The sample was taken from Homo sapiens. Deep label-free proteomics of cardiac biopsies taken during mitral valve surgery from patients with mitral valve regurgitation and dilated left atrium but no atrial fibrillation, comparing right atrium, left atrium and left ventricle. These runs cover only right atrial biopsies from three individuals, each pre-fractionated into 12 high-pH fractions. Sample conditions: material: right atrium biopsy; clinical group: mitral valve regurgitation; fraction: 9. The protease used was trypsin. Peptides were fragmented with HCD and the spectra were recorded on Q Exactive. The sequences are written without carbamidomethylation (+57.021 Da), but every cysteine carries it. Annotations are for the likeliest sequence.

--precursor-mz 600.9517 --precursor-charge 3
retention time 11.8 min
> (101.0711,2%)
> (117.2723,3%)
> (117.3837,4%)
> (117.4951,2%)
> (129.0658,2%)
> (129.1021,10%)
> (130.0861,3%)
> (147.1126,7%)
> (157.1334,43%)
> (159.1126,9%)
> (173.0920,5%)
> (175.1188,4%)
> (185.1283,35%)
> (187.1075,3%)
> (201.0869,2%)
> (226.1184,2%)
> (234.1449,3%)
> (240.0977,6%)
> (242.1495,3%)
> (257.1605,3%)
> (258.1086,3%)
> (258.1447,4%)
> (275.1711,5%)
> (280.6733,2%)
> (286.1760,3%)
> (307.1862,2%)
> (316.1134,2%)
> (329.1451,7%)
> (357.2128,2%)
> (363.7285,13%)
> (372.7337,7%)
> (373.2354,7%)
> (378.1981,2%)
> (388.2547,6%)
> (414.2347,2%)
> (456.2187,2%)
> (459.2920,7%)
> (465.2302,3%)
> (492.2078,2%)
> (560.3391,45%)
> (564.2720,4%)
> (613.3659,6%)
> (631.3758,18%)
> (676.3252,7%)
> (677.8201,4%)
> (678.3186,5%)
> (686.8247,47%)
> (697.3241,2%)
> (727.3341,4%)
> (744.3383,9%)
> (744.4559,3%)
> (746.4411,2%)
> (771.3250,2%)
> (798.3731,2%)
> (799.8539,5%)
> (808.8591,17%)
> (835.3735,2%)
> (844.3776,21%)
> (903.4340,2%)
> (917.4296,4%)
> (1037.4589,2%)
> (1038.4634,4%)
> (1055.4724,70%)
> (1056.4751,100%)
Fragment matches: y(1) (147.1126), y(2) (234.1449), y(4) (378.1981), y(5) (465.2302), y(7) (676.3252), y(10) (917.4296), y(14)(2+) (686.8247), y(15)(2+) (744.3383), y(16)(2+) (808.8591), y(17)(2+) (844.3776), b(2) (185.1283), y(1)-H2O (129.1021), y(1)-NH3 (130.0861), y(14)-H2O(2+) (677.8201), y(14)-NH3(2+) (678.3186), y(16)-H2O(2+) (799.8539), y(17)-H2O(2+) (835.3735), a(2) (157.1334), a(3) (286.1760), AED internal (316.1134), DPSR internal (456.2187)
First choice: IAEDPSRDGPSPNSGSSK [very strong]
Mods: none; Chemical formula: C72H117N23O31; Calculated monoisotopic mass: 1799.8286 Da; Error: +2.6 ppm; Bonds covered: 10 of 17; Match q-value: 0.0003; From protein: Ryanodine receptor 2 (RYR2, Q92736); Organism: Homo sapiens; Measured neutral mass: 1799.833 Da; Residues the ladder does not order: P5-D8, G9-S11, P12-N13, G15-S16